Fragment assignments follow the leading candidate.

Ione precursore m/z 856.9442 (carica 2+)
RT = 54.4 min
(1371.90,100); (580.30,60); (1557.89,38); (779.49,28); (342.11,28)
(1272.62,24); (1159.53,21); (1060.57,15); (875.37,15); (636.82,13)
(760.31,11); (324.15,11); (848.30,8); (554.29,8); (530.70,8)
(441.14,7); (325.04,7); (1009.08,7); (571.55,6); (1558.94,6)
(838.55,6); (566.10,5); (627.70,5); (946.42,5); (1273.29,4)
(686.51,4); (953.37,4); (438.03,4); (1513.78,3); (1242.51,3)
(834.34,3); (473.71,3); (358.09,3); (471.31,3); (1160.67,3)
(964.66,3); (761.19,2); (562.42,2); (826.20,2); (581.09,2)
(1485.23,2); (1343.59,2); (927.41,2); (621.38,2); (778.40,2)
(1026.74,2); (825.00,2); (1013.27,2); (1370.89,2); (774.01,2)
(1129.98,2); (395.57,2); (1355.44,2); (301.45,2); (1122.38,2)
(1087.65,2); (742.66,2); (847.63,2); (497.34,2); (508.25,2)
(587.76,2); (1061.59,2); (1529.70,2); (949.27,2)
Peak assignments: 342.11 (y2); 441.14 (y3); 554.29 (y4); 838.55 (y7); 953.37 (y8); 1242.51 (y11); 358.09 (b1); 471.31 (b2); 760.31 (b5); 875.37 (b6); 946.42 (b7); 1060.57 (b8); 1159.53 (b9); 1272.62 (b10); 1371.90 (b11); 1557.89 (b12); 324.15 (y2-H2O); 761.19 (b5 13C); 1061.59 (b8 13C); 1160.67 (b9 13C); 1558.94 (b12 13C)
ID: [+229.1629]-QLSSDDANVLVWH
Estimated confidence: secure
PTMs: a TMT 6/10/11-plex tag on the N-terminus; Chemical formula: C73[13C]4H118N19[15N]O24; Monoisotopic mass: 1711.8732 Da; Precursor error: +0.4 ppm; Share of listed intensity explained: 59%; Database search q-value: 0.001; Taxon: Mus musculus; Neutral mass: 1711.874 Da; Termini: one end was not made by the enzyme; Order taken from the database: S3-D5

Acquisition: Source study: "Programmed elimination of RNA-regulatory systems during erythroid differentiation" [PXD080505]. Species in the dataset: Homo sapiens and Mus musculus. Experimental condition: material: sorted blood reticulocytes; method: TMT multiplexed, SPS-MS3 with FAIMS; fraction: BPRP fraction 02. The proteins were cleaved with trypsin. Ion dissociation was performed by CID. Fragment m/z values are accurate only to about 0.5.